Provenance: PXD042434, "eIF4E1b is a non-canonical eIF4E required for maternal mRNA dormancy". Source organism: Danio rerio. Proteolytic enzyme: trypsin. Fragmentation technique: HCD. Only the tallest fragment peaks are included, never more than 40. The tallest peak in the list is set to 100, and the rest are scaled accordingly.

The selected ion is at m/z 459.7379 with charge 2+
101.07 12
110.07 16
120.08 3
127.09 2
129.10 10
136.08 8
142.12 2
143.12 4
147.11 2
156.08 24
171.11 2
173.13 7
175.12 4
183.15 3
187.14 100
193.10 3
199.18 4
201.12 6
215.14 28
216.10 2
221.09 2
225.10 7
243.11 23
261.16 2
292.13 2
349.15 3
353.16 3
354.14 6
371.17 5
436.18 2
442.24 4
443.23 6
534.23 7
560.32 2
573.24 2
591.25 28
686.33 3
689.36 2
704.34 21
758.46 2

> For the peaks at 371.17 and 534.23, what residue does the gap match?
The step is 163.06; tyrosine (Y) has residue mass 163.06 and matches it.

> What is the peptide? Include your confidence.
TLIGYQSH
How sure: 0.99
Competing matches: none in contention

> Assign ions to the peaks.
- 156.08: y1
- 243.11: y2
- 371.17: y3
- 534.23: y4
- 591.25: y5
- 704.34: y6
- 215.14: b2
- 225.10: y2-H2O
- 353.16: y3-H2O
- 354.14: y3-NH3
- 573.24: y5-H2O
- 686.33: y6-H2O
- 187.14: a2
- 143.12: int IG-CO
- 171.11: int IG
- 193.10: int GY-CO
- 216.10: int QS
- 221.09: int GY
- 292.13: int YQ
- 349.15: int GYQ
- 436.18: int GYQS
- 101.07: imm(Q)
- 110.07: imm(H)
- 136.08: imm(Y)